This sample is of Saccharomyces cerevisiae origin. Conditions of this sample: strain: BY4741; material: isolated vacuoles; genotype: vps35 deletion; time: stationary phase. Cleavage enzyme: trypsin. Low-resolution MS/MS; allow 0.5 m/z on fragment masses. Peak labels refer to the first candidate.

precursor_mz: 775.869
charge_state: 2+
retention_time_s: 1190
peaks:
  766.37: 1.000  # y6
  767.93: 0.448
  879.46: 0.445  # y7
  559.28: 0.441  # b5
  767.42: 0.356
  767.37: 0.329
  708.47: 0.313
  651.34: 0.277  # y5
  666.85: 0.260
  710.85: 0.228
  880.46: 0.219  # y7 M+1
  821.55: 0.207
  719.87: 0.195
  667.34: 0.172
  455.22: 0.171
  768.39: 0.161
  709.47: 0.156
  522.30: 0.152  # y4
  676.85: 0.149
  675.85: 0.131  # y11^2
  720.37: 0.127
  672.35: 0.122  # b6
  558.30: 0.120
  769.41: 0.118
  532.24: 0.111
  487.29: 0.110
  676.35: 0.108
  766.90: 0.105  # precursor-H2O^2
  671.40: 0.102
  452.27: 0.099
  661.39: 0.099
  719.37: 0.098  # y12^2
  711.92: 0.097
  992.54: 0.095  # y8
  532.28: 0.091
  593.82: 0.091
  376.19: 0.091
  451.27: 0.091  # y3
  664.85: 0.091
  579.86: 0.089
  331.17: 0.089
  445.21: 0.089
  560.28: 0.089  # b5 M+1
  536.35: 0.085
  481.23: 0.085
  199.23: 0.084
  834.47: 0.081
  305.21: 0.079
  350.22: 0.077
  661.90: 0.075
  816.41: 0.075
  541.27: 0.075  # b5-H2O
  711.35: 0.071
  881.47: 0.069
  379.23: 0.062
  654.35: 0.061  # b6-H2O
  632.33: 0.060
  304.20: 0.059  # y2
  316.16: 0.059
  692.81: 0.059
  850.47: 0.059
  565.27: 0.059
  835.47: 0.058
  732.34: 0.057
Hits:
- ISQDDLLDEAFER 99%
PTMs: none; Matched intensity: 36%; Bonds covered: 9 of 12; From protein: Protein LST4 (LST4, P34239); Location: 617-629; Residues the ladder does not order: Q3-D5, E12-R13